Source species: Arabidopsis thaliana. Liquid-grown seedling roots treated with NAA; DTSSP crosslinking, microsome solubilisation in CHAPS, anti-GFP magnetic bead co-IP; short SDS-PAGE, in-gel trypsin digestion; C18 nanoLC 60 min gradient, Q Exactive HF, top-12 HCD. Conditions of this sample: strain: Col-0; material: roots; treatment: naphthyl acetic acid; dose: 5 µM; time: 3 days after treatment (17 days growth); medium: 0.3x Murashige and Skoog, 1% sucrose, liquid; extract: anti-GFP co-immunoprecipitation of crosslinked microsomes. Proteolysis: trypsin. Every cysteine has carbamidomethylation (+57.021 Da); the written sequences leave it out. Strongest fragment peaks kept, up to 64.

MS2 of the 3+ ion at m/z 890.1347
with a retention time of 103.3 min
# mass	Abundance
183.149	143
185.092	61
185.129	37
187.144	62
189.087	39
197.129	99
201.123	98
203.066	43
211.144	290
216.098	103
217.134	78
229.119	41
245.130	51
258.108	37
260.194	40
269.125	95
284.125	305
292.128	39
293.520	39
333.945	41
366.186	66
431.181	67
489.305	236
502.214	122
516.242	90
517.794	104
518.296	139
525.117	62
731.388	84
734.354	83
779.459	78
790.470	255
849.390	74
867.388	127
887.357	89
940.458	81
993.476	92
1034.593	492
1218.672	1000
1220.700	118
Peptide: DSVEAFFALANTALPSPFSTLTQLK - 0.90
Modified residues: none | Chemical formula: C123H190N28O38 | Monoisotopic mass: 2667.3796 Da | Explained intensity: 75% | Precursor neutral mass: 2667.382 Da
Peak labels:
mz,ion
260.19,y2
489.31,y4
790.47,y7
1034.59,y9
517.79,y9^2
1218.67,y11
203.07,b2
431.18,b4
502.21,b5
867.39,b8
284.13,b3-H2O
849.39,b8-H2O
183.15,internal LP-CO
185.09,internal PS
185.13,internal AL
189.09,internal ST
201.12,internal VE-CO
211.14,internal LP
216.10,internal NT
217.13,internal PF-CO
229.12,internal VE
245.13,internal PF
516.24,internal PSPFS